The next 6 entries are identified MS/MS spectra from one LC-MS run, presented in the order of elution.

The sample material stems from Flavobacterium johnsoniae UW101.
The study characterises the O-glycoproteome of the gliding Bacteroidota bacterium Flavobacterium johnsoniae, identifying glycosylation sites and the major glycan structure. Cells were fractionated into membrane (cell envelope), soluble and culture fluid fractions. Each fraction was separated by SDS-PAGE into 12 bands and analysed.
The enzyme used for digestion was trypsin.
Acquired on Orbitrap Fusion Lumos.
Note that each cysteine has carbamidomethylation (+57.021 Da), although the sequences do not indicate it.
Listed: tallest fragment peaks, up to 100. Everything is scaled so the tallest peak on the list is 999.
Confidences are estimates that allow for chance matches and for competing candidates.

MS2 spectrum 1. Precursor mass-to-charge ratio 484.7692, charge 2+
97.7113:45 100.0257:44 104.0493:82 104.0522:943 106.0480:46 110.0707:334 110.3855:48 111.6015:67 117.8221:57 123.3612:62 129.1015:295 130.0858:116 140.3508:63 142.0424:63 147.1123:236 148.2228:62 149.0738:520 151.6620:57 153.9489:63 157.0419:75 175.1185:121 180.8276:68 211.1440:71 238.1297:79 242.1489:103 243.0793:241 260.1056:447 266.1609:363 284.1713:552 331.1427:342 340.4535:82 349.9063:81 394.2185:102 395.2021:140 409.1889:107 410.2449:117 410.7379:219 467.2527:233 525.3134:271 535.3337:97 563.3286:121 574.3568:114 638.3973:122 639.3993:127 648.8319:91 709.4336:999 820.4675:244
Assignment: MQALLQHK, secure, 99%
Calculated mass: 967.5273 Da; Error: -3.6 ppm; Cleavages seen: 5 of 7; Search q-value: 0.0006; From protein: Uncharacterized protein (Fjoh_4367, A5FBP1); Protein's organism: Flavobacterium johnsoniae; Observed mass: 967.524 Da; Order not shown by the fragments: M1-Q2, L5-Q6
Fragment assignments: y1 147.1123, y2 284.1713, y4 525.3134, y5 638.3973, y6 709.4336, b2 260.1056, b3 331.1427, y1-H2O 129.1015, y1-NH3 130.0858, y2-H2O 266.1609, y3-H2O 394.2185, y3-NH3 395.2021, y7-NH3 820.4675, y7-NH3++ 410.7379, b2-NH3 243.0793, int. LQ 242.1489, immonium M 104.0522, immonium H 110.0707

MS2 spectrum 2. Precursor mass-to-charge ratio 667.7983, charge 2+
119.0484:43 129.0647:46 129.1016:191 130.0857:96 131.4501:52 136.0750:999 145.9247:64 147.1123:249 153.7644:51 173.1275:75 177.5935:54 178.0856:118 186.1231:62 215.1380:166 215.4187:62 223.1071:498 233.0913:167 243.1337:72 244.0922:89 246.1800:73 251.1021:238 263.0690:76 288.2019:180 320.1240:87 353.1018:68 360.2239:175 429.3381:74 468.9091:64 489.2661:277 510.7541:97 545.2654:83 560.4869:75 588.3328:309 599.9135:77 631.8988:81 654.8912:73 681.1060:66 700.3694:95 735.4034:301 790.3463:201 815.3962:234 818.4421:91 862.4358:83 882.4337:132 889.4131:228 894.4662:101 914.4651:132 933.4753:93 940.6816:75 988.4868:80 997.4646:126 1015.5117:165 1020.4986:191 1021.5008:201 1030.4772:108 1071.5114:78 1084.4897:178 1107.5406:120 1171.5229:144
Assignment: YSSDM(+15.99)FVENVK, secure, 99%
Calculated mass: 1333.5860 Da; Error: -3.0 ppm; Cleavages seen: 10 of 10; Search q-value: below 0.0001; From protein: Candidate alpha-glycosyltransferase Glycosyltransferase family 4 (Fjoh_0340, A5FN35); Protein's organism: Flavobacterium johnsoniae; Observed mass: 1333.582 Da; Order not shown by the fragments: none
Fragment assignments: y1 147.1123, y2 246.1800, y3 360.2239, y4 489.2661, y5 588.3328, y6 735.4034, y7 882.4337, y8 997.4646, y9 1084.4897, y10 1171.5229, b2 251.1021, y1-H2O 129.1016, y1-NH3 130.0857, y7-CH4SO 818.4421, y9-CH4SO 1020.4986, b2-H2O 233.0913, b3-H2O 320.1240, a2 223.1071, int. EN 244.0922, int. DM(+15.99) 263.0690, immonium Y 136.0750, y9-CH4SO isotope 1021.5008

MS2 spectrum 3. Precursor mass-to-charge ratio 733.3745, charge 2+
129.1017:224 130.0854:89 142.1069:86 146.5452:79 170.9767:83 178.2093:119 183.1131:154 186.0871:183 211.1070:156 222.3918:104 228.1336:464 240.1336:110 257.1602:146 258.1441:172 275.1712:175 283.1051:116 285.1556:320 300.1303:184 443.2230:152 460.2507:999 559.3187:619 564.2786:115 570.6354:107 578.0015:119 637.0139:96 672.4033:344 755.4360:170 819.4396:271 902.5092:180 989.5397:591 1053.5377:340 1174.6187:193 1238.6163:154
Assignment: INGQSFM(+15.99)IVGQQK, secure, 99%
Calculated mass: 1464.7395 Da; Error: -3.4 ppm; Cleavages seen: 8 of 12; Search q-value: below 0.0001; From protein: Acetyl-coenzyme A carboxylase carboxyl transferase subunit alpha (accA, A5FNY7); Protein's organism: Flavobacterium johnsoniae; Observed mass: 1464.734 Da; Order not shown by the fragments: I1-N2, S5-F6, G10-Q11, Q12-K13
Fragment assignments: y2 275.1712, y4 460.2507, y5 559.3187, y6 672.4033, y7 819.4396, y9 1053.5377, y11 1238.6163, b2 228.1336, b3 285.1556, y1-H2O 129.1017, y1-NH3 130.0854, y2-NH3 258.1441, y4-NH3 443.2230, y7-CH4SO 755.4360, y8-CH4SO 902.5092, y9-CH4SO 989.5397, y11-CH4SO 1174.6187, b2-NH3 211.1070, a3 257.1602, int. GQ 186.0871, int. NGQ 300.1303

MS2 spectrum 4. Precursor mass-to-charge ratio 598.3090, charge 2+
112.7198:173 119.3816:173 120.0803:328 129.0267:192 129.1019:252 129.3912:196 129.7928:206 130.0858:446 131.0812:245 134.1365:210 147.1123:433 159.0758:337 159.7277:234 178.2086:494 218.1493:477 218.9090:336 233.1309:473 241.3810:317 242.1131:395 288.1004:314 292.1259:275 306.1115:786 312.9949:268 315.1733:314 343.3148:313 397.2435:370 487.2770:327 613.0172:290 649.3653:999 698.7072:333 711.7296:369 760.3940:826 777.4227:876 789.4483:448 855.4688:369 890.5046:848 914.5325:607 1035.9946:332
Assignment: SAM(+15.99)IQGNFLAK, secure, 99%
Calculated mass: 1194.6067 Da; Error: -2.7 ppm; Cleavages seen: 6 of 10; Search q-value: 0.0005; From protein: Uncharacterized protein (Fjoh_0504, A5FMM2); Protein's organism: Flavobacterium johnsoniae; Observed mass: 1194.603 Da; Order not shown by the fragments: S1-A2, G6-L9
Fragment assignments: y1 147.1123, y2 218.1493, y6 649.3653, y7 777.4227, y8 890.5046, b2 159.0758, b3 306.1115, y1-H2O 129.1019, y1-NH3 130.0858, y7-NH3 760.3940, b3-CH4SO 242.1131, b3-H2O 288.1004, a2 131.0812, immonium F 120.0803

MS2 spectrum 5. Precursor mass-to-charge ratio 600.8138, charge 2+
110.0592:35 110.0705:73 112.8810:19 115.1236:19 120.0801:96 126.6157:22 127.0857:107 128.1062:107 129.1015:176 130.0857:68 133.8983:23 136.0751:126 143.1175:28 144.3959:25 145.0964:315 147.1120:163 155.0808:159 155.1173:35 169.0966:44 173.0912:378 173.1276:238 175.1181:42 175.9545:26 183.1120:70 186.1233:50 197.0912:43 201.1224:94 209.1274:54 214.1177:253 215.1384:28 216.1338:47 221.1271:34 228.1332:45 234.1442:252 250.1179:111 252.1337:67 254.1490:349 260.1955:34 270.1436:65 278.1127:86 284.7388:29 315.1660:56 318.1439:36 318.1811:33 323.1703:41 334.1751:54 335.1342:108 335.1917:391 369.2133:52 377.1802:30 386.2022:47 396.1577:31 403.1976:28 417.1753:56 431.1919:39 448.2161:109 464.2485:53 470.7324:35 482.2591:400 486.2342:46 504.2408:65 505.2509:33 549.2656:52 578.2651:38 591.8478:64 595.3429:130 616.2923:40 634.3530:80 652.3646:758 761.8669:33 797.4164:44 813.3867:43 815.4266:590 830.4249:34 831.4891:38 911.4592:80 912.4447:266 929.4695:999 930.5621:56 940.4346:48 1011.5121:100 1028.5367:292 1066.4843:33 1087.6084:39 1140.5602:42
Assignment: ATVNYGLFTSK, secure, 99%
Calculated mass: 1199.6186 Da; Error: -4.7 ppm; Cleavages seen: 9 of 10; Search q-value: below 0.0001; From protein: DNA mismatch repair protein MutS domain protein (Fjoh_2913, A5FFT2); Protein's organism: Flavobacterium johnsoniae; Observed mass: 1199.613 Da; Order not shown by the fragments: A1-T2
Fragment assignments: y1 147.1120, y2 234.1442, y3 335.1917, y4 482.2591, y5 595.3429, y6 652.3646, y7 815.4266, y8 929.4695, y9 1028.5367, b2 173.0912, b4 386.2022, b5 549.2656, y1-H2O 129.1015, y1-NH3 130.0857, y2-H2O 216.1338, y4-H2O 464.2485, y6-H2O 634.3530, y7-H2O 797.4164, y8-H2O 911.4592, y8-NH3 912.4447, y9-NH3 1011.5121, b2-H2O 155.0808, b3-H2O 254.1490, a2 145.0964, int. TV-CO 173.1276, int. TV-H2O 183.1120, int. VN-CO 186.1233, int. TV 201.1224, int. VN 214.1177, int. NY-CO 250.1179, int. NY 278.1127, int. TVN 315.1660, int. GLF 318.1811, int. YGL 334.1751, int. NYG 335.1342, int. VNY 377.1802, int. NYGL 448.2161, immonium F 120.0801, immonium Y 136.0751

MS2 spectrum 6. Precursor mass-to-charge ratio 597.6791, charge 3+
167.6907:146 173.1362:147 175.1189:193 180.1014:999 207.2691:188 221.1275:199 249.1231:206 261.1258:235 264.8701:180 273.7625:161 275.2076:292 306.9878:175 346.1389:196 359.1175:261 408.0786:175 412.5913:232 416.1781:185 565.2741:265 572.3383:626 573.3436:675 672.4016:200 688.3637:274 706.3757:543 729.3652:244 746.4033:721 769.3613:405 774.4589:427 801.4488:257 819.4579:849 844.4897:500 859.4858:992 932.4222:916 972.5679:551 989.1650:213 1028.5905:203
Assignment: FTDKTILLLDQDLKK, probable, 90%
Calculated mass: 1790.0190 Da; Error: -1.9 ppm; Cleavages seen: 6 of 14; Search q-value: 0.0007; From protein: Lycopene beta and epsilon cyclase (Fjoh_0926, A5FLG7); Protein's organism: Flavobacterium johnsoniae; Observed mass: 1790.015 Da; Order not shown by the fragments: F1-T2, D3-I6, D10-L13
Fragment assignments: y2 275.2076, y6 746.4033, y7 859.4858, y8 972.5679, b2 249.1231, b6 706.3757, b7 819.4579, b3-H2O 346.1389, b6-H2O 688.3637, b7-H2O 801.4488, a2 221.1275, int. DQD 359.1175